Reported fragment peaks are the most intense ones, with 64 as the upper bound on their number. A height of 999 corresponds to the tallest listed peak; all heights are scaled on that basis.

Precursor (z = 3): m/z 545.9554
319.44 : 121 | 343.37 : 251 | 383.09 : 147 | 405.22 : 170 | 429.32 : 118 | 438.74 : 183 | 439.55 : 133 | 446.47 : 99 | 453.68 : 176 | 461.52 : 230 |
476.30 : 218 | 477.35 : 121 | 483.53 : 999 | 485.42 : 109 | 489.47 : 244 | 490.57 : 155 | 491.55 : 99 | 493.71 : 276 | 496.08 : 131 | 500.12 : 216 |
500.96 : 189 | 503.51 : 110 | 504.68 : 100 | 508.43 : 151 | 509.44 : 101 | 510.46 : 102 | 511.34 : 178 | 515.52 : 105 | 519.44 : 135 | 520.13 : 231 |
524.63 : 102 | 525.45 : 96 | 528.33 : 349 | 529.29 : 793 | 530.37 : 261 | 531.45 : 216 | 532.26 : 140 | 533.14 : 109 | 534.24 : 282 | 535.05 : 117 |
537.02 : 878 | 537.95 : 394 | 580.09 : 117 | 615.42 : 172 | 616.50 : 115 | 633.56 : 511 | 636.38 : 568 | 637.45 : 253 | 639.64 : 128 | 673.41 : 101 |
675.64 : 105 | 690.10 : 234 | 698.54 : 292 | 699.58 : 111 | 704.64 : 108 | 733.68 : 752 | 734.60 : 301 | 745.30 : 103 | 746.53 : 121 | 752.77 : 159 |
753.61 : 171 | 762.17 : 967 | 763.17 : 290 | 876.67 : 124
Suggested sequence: IGSLD[Carbamidomethyl]NITHVPGGGNK
P(correct): 0.65
Other candidates: IGSLDNITH[Carbamidomethyl]VPGGGNK - 0.05
The fragments leave the site open.
Neutral mass: 1634.844 Da
Explained peaks, assuming the first:
- y15++, 762.17
- y6, 529.29
- y14++, 733.68
- y12++, 633.56
- y6 iso1, 530.37
- y13++, 690.10

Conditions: The sample was obtained from Mus musculus. The sample: run type: fraction series; material: brain; extract: whole proteome, in-gel tryptic digest; fraction: 7. Enzymatic digestion was performed using trypsin. Instrument: LTQ Orbitrap, CID. The fragment scans are low resolution (about ±0.5 m/z).